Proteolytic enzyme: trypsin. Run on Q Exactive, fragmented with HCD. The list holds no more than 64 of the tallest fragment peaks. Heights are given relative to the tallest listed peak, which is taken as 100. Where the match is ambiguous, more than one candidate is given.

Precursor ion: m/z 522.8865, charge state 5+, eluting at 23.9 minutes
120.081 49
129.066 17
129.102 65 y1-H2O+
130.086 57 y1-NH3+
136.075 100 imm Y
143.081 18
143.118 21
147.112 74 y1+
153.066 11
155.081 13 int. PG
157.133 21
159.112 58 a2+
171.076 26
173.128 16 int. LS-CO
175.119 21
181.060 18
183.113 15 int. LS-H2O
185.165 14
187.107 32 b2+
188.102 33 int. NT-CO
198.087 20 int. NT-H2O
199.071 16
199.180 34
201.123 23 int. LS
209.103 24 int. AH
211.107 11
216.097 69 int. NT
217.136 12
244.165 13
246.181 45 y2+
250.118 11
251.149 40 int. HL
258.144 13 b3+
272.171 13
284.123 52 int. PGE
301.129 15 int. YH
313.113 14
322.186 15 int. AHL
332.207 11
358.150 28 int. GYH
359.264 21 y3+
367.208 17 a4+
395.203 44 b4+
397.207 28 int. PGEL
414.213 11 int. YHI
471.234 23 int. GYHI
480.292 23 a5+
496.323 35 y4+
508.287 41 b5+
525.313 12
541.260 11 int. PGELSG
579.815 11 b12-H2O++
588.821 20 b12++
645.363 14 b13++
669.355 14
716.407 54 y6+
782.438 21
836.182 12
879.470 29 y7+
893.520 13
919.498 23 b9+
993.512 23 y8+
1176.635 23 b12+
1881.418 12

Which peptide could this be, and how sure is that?
#1 SVAHLKPGELSGIINTNYGYHIVK (99%)